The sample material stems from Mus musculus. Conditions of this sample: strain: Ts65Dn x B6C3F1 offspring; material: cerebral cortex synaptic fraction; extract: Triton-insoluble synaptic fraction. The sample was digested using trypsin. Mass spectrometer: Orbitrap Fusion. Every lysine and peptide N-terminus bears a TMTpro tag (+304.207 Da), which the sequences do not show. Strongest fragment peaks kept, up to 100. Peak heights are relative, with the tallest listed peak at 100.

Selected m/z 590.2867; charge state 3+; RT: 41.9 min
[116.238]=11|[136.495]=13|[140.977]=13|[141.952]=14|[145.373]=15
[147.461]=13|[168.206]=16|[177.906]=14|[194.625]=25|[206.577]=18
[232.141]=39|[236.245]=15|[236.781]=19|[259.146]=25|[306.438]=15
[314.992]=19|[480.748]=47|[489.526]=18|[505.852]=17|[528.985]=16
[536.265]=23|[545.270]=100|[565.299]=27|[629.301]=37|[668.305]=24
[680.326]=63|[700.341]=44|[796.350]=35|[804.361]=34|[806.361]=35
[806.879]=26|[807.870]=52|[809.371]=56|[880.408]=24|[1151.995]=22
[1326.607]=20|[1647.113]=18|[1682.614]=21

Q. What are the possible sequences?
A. {"EMDEAATAEERGR": 0.99}

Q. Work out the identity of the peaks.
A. y3++ 194.625 | y2+ 232.141 | y4++ 259.146 | y9++ 480.748 | y10-H2O++ 536.265 | y10++ 545.270 | b2+ 565.299 | y5-NH3+ 629.301 | y12++ 668.305 | b3+ 680.326 | y6-NH3+ 700.341 | b4+ 809.371 | b5+ 880.408